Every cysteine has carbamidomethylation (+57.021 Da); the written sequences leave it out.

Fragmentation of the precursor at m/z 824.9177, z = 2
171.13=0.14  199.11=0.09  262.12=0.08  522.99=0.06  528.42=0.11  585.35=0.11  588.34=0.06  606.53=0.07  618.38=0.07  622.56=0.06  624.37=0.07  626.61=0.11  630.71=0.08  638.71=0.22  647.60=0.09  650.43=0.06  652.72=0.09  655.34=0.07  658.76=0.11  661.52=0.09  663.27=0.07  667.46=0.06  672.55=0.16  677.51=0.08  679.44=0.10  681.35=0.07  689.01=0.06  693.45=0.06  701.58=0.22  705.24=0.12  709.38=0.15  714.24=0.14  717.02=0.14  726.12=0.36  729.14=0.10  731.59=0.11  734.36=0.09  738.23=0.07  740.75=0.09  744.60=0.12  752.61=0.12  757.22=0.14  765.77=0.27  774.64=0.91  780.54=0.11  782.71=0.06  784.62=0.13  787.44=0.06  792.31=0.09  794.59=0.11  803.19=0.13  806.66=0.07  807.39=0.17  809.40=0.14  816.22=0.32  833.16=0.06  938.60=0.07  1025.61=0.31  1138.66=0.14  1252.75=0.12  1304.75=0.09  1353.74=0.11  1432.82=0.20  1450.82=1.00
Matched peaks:
171.13  a2
199.11  b2
528.42  y5
585.35  y6
606.53  b6-H2O
624.37  b6
655.34  y7-NH3
672.55  y7
677.51  y13^2+
693.45  b7-H2O
717.02  y14-H2O^2+
726.12  y14^2+
774.64  y15^2+
809.40  y8
816.22  p-H2O^2+
938.60  y9
1025.61  y10
1138.66  y11
1252.75  y12
1353.74  y13
1432.82  y14-H2O
1450.82  y14
Match: TPPTNLSEHSGPGLNK (confidence 99%)
Mods: none | Elemental formula: C70H113N21O25 | Error: -0.5 ppm | Explained intensity: 52% | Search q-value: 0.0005 | Neutral mass: 1647.821 Da

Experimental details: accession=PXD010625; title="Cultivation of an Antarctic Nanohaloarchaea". The sample: run type: fraction series; organism: Candidatus Nanohaloarchaeum antarcticus with Halorubrum lacusprofundi (enrichment co-culture); material: cells (whole cell protein extract); extract: SDS-PAGE gel slice, in-gel trypsin digest; fraction: gel slice 175-315 kDa. For digestion, trypsin was used. Instrument | Orbitrap Fusion Lumos. The fragment scans are low resolution (about ±0.5 m/z).